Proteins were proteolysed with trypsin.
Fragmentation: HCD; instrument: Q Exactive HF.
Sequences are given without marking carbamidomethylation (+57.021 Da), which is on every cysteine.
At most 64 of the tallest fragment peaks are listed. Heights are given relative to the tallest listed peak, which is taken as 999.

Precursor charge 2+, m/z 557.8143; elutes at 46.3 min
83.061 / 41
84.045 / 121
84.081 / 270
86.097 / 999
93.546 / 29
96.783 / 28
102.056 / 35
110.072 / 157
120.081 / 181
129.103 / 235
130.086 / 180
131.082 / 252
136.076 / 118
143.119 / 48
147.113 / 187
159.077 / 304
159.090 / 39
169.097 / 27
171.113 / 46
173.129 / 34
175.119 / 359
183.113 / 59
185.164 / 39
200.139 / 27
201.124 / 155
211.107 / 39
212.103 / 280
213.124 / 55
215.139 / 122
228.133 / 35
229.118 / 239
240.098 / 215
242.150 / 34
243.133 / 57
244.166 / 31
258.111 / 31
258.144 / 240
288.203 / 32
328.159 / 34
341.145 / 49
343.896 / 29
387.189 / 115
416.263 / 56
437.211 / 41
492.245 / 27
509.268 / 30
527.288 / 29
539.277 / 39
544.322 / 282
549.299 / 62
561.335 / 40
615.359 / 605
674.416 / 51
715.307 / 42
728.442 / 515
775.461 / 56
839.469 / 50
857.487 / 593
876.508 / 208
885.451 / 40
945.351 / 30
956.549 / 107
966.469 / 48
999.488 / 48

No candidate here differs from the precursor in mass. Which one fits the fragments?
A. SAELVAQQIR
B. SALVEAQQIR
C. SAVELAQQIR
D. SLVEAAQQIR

Answer: C, SAVELAQQIR. Matched ions (b and y): 7 for A, 7 for B, 11 for C and 6 for D.

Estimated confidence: 0.99
Fragment ions:
y(1) 175.119
y(2) 288.203
y(3) 416.263
y(4) 544.322
y(5) 615.359
y(6) 728.442
y(7) 857.487
y(8) 956.549
b(2) 159.077
b(3) 258.144
b(4) 387.189
y(7)-H2O 839.469
a(2) 131.082
prec-NH3++ 549.299
int AV-CO 143.119
int AV 171.113
int VE-CO 201.124
int VE-H2O 211.107
int EL-CO 215.139
int VE 229.118
int QI 242.150
int EL 243.133
E-H2O immonium 84.045
L/I immonium 86.097
E immonium 102.056